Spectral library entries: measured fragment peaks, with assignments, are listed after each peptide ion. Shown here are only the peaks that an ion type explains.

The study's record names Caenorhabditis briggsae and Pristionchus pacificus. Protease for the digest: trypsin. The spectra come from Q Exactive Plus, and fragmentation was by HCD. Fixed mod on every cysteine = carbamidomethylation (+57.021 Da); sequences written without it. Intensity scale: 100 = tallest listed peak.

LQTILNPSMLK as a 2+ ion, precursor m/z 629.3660
101.071 ... 10 [imm. Q]
129.102 ... 23 [y(1)-H2O]
130.087 ... 9 [y(1)-NH3]
147.113 ... 21 [y(1)]
187.144 ... 15 [internal TI-CO]
197.128 ... 13 [internal TI-H2O]
199.180 ... 18 [internal IL-CO]
214.154 ... 7 [a(2)]
215.139 ... 16 [internal TI]
225.123 ... 39 [b(2)-NH3]
227.175 ... 13 [internal IL]
242.150 ... 94 [b(2)]
260.196 ... 7 [y(2)]
299.137 ... 10 [internal NPS]
325.187 ... 19 [b(3)-H2O]
326.170 ... 8 [b(3)-NH3]
343.197 ... 22 [b(3)]
438.269 ... 9 [b(4)-H2O]
563.817 ... 16 [y(10)-H2O++]
575.323 ... 41 [y(5)]
620.362 ... 13 [parent-H2O++]
620.852 ... 8 [parent-NH3++]
689.364 ... 27 [y(6)]
802.451 ... 46 [y(7)]
915.535 ... 24 [y(8)]
1016.584 ... 100 [y(9)]
How sure: firm

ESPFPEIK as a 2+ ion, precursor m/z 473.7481
70.066 ... 62 [imm. P]
84.045 ... 3 [imm. E-H2O]
84.082 ... 4 [imm. K-NH3]
86.097 ... 6 [imm. L/I]
102.055 ... 8 [a(1)]
120.081 ... 4 [imm. F]
129.103 ... 8 [y(1)-H2O]
130.087 ... 5 [y(1)-NH3]
147.113 ... 16 [y(1)]
185.093 ... 2 [internal SP]
189.087 ... 30 [a(2)]
199.072 ... 20 [b(2)-H2O]
217.083 ... 11 [b(2)]
217.134 ... 51 [internal PF-CO]
227.103 ... 14 [internal PE]
242.187 ... 3 [y(2)-H2O]
245.128 ... 27 [internal PF]
260.197 ... 31 [y(2)]
296.124 ... 27 [b(3)-H2O]
340.187 ... 12 [internal PEI]
365.710 ... 91 [y(6)++]
371.228 ... 3 [y(3)-H2O]
374.172 ... 2 [internal FPE]
389.238 ... 4 [y(3)]
409.226 ... 6 [y(7)++]
443.190 ... 2 [b(4)-H2O]
468.284 ... 3 [y(4)-H2O]
471.225 ... 12 [internal PFPE]
486.293 ... 100 [y(4)]
540.246 ... 1 [b(5)-H2O]
584.308 ... 4 [internal PFPEI]
633.363 ... 18 [y(5)]
730.412 ... 33 [y(6)]
817.443 ... 2 [y(7)]
How sure: firm

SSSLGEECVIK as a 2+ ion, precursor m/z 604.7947
84.045 ... 5 [imm. E-H2O]
84.081 ... 17 [imm. K-NH3]
86.097 ... 58 [imm. L/I]
102.055 ... 10 [imm. E]
129.102 ... 29 [y(1)-H2O]
130.086 ... 12 [y(1)-NH3]
133.044 ... 4 [imm. C(cam)]
147.077 ... 22 [a(2)]
147.113 ... 36 [y(1)]
157.060 ... 6 [b(2)-H2O]
173.128 ... 36 [internal SL-CO]
175.071 ... 24 [b(2)]
183.113 ... 6 [internal SL-H2O]
201.124 ... 26 [internal SL]
244.093 ... 50 [b(3)-H2O]
260.197 ... 9 [y(2)]
262.104 ... 20 [b(3)]
357.177 ... 10 [b(4)-H2O]
474.245 ... 6 [y(8)++]
508.761 ... 12 [y(9)-H2O++]
519.297 ... 5 [y(4)]
648.339 ... 13 [y(5)]
777.386 ... 15 [y(6)]
834.404 ... 100 [y(7)]
947.484 ... 21 [y(8)]
1034.523 ... 24 [y(9)]
How sure: firm

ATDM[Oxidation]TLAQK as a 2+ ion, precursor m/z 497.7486
74.061 ... 27 [imm. T]
84.045 ... 15 [imm. Q-NH3]
84.082 ... 42 [imm. K-NH3]
86.097 ... 30 [imm. L/I]
101.072 ... 15 [imm. Q]
129.102 ... 65 [y(1)-H2O]
130.086 ... 29 [y(1)-NH3]
145.097 ... 100 [a(2)]
147.113 ... 64 [y(1)]
155.081 ... 24 [b(2)-H2O]
173.092 ... 85 [b(2)]
200.102 ... 7 [internal AQ]
217.082 ... 14 [internal TD]
257.161 ... 9 [y(2)-H2O]
258.145 ... 18 [y(2)-NH3]
263.069 ... 11 [internal DM[Oxidation]]
270.109 ... 19 [b(3)-H2O]
275.172 ... 16 [y(2)]
288.119 ... 7 [b(3)]
346.209 ... 44 [y(3)]
402.701 ... 18 [y(7)-H2O++]
411.705 ... 21 [y(7)++]
453.223 ... 12 [y(8)-H2O++]
453.717 ... 14 [y(8)-NH3++]
459.293 ... 21 [y(4)]
462.227 ... 35 [y(8)++]
465.748 ... 12 [parent-CH4SO++]
488.744 ... 42 [parent-H2O++]
560.341 ... 44 [y(5)]
631.281 ... 10 [b(6)-H2O]
707.374 ... 27 [y(6)]
758.403 ... 26 [y(7)-CH4SO]
822.404 ... 77 [y(7)]
How sure: firm

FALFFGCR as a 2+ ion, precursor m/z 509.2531
86.097 ... 70 [imm. L/I]
120.081 ... 100 [imm. F]
157.133 ... 5 [internal AL-CO]
158.093 ... 1 [y(1)-NH3]
175.119 ... 7 [y(1)]
185.129 ... 4 [internal AL]
191.118 ... 54 [a(2)]
218.059 ... 1 [internal GC]
219.113 ... 77 [b(2)]
233.165 ... 21 [internal LF-CO]
261.160 ... 9 [internal LF]
267.150 ... 2 [internal FF-CO]
270.124 ... 1 [y(4)++]
295.145 ... 2 [internal FF]
318.124 ... 1 [y(2)-NH3]
332.197 ... 17 [b(3)]
335.151 ... 1 [y(2)]
343.659 ... 3 [y(5)++]
375.145 ... 3 [y(3)-NH3]
392.171 ... 20 [y(3)]
408.232 ... 1 [internal LFF]
451.270 ... 2 [a(4)]
479.267 ... 2 [b(4)]
522.215 ... 3 [y(4)-NH3]
539.240 ... 52 [y(4)]
669.286 ... 2 [y(5)-NH3]
686.308 ... 66 [y(5)]
799.392 ... 48 [y(6)]
870.431 ... 14 [y(7)]
How sure: firm

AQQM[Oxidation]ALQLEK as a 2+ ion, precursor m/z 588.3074
84.045 ... 29 [imm. E-H2O]
84.081 ... 25 [imm. K-NH3]
86.097 ... 60 [imm. L/I]
101.072 ... 59 [imm. Q]
129.103 ... 35 [y(1)-H2O]
130.086 ... 22 [y(1)-NH3]
147.113 ... 47 [y(1)]
183.077 ... 52 [b(2)-NH3]
200.103 ... 100 [b(2)]
276.157 ... 20 [y(2)]
328.162 ... 15 [b(3)]
389.239 ... 22 [y(3)]
458.170 ... 12 [b(4)-NH3]
479.759 ... 31 [y(8)-H2O++]
480.254 ... 22 [y(8)-NH3++]
488.761 ... 14 [y(8)++]
500.266 ... 12 [y(4)-NH3]
517.303 ... 23 [y(4)]
543.784 ... 23 [y(9)-H2O++]
630.383 ... 12 [y(5)]
701.422 ... 32 [y(6)]
848.448 ... 29 [y(7)]
912.515 ... 22 [y(8)-CH4SO]
959.493 ... 21 [y(8)-NH3]
976.512 ... 42 [y(8)]
How sure: firm